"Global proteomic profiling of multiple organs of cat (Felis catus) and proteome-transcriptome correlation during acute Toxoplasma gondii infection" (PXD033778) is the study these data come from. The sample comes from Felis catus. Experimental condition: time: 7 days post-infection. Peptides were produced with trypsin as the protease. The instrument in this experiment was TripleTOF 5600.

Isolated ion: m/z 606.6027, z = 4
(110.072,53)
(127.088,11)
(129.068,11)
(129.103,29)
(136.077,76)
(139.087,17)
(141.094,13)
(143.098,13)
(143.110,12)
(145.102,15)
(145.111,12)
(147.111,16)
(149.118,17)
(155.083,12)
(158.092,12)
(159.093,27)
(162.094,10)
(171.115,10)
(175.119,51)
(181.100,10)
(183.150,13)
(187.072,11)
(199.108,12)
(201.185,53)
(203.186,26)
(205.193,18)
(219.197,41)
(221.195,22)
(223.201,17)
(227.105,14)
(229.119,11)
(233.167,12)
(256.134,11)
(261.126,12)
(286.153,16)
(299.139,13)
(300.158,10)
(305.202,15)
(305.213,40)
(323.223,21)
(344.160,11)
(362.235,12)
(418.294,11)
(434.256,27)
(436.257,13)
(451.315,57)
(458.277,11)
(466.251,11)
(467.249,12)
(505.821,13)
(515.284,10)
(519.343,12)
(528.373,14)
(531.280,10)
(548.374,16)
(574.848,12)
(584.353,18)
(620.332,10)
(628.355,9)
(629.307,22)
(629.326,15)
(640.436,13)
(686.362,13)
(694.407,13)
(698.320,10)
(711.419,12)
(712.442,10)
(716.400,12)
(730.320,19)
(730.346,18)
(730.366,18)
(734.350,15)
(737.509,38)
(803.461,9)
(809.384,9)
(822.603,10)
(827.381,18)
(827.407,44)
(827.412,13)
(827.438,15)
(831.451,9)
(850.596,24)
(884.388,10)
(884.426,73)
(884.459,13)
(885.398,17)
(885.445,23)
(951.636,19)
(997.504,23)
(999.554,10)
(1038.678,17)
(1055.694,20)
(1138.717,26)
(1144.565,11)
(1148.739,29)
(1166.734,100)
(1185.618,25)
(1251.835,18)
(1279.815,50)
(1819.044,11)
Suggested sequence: (itraq8)-K(itraq8)ITSQIFIGPTYYQR
Posterior probability: 0.99
Competing matches: none close
Mods: an iTRAQ 8-plex tag on the N-terminus and an iTRAQ 8-plex tag on K1 | Molecular formula: C99[13C]14H179N27[15N]2O29 | Calculated monoisotopic mass: 2422.3834 Da | Precursor error: -0.7 ppm | Intensity explained: 36% | Cleavages seen: 12 of 14 | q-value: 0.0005 | Protein: DNA-directed RNA polymerase subunit beta (POLR2B, A0ABI7VZA3) | Location: 1036-1050 | Organism: Felis catus | Residues whose order the peaks leave open: Y12-Q14
Peak annotations: 175.119: y(1), 629.307: y(4), 730.346: y(5), 827.407: y(6), 884.426: y(7), 997.504: y(8), 1144.565: y(9), 629.326: y(10)^2, 737.509: b(1), 850.596: b(2), 951.636: b(3), 1038.678: b(4), 1166.734: b(5), 1279.815: b(6), 158.092: y(1)-NH3, 286.153: y(2)-NH3, 809.384: y(6)-H2O, 620.332: y(10)-H2O^2, 1148.739: b(5)-H2O, 822.603: a(2), 136.077: immonium Y, 305.213: cleaved tag